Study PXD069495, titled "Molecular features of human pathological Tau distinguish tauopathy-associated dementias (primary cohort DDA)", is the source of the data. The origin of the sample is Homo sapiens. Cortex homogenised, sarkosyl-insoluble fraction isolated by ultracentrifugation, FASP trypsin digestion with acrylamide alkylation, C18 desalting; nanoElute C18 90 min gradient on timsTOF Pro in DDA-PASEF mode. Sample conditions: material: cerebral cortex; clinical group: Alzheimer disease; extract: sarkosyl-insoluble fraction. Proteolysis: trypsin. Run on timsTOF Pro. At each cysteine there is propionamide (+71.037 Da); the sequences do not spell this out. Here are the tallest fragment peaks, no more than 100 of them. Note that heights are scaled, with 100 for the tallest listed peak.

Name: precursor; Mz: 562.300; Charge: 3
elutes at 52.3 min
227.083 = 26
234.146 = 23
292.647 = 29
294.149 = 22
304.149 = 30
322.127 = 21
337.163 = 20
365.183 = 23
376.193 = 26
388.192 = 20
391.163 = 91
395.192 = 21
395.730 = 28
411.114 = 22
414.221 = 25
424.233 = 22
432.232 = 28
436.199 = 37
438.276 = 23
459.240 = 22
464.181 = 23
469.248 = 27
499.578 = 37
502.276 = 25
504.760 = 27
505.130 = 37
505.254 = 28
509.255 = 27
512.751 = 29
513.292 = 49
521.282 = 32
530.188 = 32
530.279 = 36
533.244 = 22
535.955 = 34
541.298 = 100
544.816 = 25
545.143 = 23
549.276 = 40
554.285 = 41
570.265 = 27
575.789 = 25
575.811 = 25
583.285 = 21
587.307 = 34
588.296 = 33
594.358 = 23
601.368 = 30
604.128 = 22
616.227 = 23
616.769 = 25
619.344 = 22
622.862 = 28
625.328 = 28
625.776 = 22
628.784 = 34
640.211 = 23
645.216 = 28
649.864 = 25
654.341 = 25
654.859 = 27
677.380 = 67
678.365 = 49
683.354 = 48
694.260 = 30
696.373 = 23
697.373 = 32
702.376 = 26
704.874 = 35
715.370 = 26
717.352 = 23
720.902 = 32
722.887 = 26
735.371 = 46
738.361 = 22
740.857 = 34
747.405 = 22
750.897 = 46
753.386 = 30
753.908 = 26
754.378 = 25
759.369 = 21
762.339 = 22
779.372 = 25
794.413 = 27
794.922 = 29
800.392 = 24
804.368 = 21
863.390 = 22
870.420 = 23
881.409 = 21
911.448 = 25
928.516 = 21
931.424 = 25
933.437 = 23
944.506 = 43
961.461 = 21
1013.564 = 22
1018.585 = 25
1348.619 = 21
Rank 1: PSGHGLKPLDIEFM[Oxidation]K
Probability correct: 90%
Mods: oxidation on M14
Chemical formula: C76H121N19O22S
Bonds covered: 9 of 14
Source protein: Septin-7 (SEPTIN7, Q16181)
Residues: 167-181
Precursor neutral mass: 1683.878 Da
Specificity: one end was not made by the enzyme
Interpreted peaks: 294.149 is y2; 436.199 is b5; 504.760 is y8^2; 521.282 is a6; 549.276 is b6; 570.265 is y4; 619.344 is y5-CH4SO; 677.380 is b7; 683.354 is y5; 696.373 is b13^2; 750.897 is y13^2; 794.413 is y14^2; 911.448 is y7